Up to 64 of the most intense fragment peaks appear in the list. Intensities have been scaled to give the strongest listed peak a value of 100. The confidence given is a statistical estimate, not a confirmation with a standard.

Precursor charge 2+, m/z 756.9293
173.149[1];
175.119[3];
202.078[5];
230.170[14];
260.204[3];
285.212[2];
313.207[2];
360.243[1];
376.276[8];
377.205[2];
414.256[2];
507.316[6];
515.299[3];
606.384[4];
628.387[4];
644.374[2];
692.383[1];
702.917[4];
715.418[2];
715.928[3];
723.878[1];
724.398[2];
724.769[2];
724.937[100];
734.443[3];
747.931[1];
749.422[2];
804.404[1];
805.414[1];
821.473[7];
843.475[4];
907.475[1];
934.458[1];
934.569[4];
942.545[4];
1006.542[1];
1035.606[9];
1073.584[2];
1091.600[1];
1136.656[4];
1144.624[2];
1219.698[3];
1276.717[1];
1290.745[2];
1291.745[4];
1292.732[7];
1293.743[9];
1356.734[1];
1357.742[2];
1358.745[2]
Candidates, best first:
#1 [TMT6plex]-M[Oxidation]TTLSQVMK[TMT6plex] | confident
Elemental formula: C59[13C]8H119N13[15N]2O19S2
Calculated mass: 1511.8457 Da
Error: -1.1 ppm
Intensity explained: 32%
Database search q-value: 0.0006
Observed mass: 1511.844 Da
Order not fixed by the main ion series: T3-L4
What each peak is: 230.170 -> intact tag; 376.276 -> y1; 377.205 -> b1; 414.256 -> b2-CH4SO; 507.316 -> y2; 515.299 -> b3-CH4SO; 606.384 -> y3; 628.387 -> b4-CH4SO; 692.383 -> b4; 715.418 -> b5-CH4SO; 734.443 -> y4; 747.931 -> prec-H2O(2+); 821.473 -> y5; 843.475 -> b6-CH4SO; 907.475 -> b6; 942.545 -> b7-CH4SO; 1006.542 -> b7; 1035.606 -> y7; 1073.584 -> b8-CH4SO; 1136.656 -> y8

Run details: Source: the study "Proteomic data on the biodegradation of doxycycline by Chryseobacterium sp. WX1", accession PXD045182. Species sampled: Chryseobacterium sp. P567. The peptides result from digestion with trypsin. Instrument: Orbitrap Exploris 480 (fragmentation by HCD).